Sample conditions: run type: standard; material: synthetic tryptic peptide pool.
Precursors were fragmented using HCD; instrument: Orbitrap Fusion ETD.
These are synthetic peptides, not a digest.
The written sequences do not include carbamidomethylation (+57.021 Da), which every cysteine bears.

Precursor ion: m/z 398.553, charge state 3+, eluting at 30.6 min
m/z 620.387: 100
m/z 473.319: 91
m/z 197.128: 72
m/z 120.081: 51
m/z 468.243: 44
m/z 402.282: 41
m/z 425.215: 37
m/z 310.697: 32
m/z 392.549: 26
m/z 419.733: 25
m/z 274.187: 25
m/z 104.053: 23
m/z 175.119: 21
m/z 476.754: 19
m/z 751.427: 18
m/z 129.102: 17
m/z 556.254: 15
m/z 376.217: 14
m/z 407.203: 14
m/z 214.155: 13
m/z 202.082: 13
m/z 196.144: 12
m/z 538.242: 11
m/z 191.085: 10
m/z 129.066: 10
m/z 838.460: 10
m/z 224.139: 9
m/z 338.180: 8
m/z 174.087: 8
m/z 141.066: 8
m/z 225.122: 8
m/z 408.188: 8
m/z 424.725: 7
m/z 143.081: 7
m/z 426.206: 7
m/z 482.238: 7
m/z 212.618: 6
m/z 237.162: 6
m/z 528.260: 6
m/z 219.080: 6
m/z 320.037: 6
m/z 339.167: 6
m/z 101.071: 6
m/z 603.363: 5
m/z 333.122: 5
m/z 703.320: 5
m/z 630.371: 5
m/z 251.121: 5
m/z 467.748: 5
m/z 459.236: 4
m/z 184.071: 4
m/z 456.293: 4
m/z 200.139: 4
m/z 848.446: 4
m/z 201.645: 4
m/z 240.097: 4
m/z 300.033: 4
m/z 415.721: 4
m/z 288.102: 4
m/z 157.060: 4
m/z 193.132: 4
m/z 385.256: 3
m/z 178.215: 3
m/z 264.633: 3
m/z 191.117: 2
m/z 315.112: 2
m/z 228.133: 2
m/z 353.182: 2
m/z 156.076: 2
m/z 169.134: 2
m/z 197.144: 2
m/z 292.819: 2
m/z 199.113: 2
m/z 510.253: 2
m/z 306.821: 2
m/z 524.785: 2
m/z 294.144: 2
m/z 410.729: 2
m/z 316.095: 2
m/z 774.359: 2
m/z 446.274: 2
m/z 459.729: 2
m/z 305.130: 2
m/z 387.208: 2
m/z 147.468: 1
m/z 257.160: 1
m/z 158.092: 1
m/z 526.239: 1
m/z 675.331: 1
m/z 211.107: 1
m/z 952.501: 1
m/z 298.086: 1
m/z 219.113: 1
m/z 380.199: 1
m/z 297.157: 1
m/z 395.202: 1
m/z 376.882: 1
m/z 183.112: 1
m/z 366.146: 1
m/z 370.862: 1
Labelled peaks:
y1	175.119
y2	274.187
y3	402.282
y3++	201.645
y4	473.319
y4++	237.162
y5	620.387
y5++	310.697
y6	751.427
y6++	376.217
y7	838.460
y7++	419.733
y8	952.501
y8++	476.754
y1-NH3	158.092
y2-NH3	257.160
y3-NH3	385.256
y3-NH3++	193.132
y4-NH3	456.293
y5-NH3	603.363
y7-H2O++	410.729
y8-H2O++	467.748
y8-NH3++	468.243
y9-NH3++	524.785
b2-H2O	224.139
b2-NH3	225.122
b3-H2O	338.180
b3-NH3	339.167
b4-H2O	425.215
b5-H2O	556.254
b6-H2O	703.320
b7-H2O	774.359
a1	101.071
a2	214.155
precursor-H2O+++	392.549
internal NS-CO	174.087
internal NS-H2O	184.071
internal SM-CO	191.085
internal FA-CO	191.117
internal AK	200.139
internal NS	202.082
internal SM	219.080
internal FA	219.113
internal LN	228.133
internal NSM-H2O	315.112
internal NSM	333.122
internal SMF	366.146
internal FAKV	446.274
immonium M	104.053
immonium F	120.081
Shortlist:
#1 QLNSMFAKVR, probability 99%
Theoretical neutral mass: 1192.6387 Da
Intensity explained: 73%
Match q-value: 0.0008